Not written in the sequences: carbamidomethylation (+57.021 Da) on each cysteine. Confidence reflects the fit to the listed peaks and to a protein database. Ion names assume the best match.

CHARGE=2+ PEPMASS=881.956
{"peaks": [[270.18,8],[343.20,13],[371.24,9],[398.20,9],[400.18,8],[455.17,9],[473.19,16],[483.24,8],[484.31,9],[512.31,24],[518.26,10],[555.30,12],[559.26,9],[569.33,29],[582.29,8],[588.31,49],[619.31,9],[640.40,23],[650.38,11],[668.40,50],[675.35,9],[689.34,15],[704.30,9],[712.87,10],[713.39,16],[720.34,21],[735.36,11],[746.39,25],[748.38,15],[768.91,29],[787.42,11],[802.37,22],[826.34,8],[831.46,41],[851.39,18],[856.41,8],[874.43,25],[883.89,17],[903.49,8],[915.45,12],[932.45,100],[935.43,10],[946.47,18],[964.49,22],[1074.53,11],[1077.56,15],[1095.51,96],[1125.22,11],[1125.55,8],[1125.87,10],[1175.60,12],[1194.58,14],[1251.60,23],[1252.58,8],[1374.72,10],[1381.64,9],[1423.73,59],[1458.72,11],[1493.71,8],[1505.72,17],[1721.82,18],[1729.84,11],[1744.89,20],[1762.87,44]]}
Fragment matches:
b3	270.18
b5	512.31
b6	569.33
y5	588.31
a7	640.40
b7-18	650.38
b7	668.40
y7	746.39
b8	831.46
y9	932.45
b11	1074.53
y10	1095.51
b12	1175.60
y11	1194.58
y12	1251.60
y14	1493.71
Peptide: GVILEGVYADGTPNTTR (almost certain)
PTMs: none; Calculated monoisotopic mass: 1761.8897 Da; Share of listed intensity explained: 43%; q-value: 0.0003; Organism: Flavobacterium johnsoniae; Neutral mass: 1761.897 Da; Specificity: one end was not made by the enzyme; Order not shown by the fragments: G1-I3, L4-E5, A9-D10, P13-R17

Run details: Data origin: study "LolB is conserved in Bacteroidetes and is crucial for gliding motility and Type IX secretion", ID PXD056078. Species: Flavobacterium johnsoniae. Proteins were subjected to digestion with trypsin. Acquisition was done on timsTOF Pro.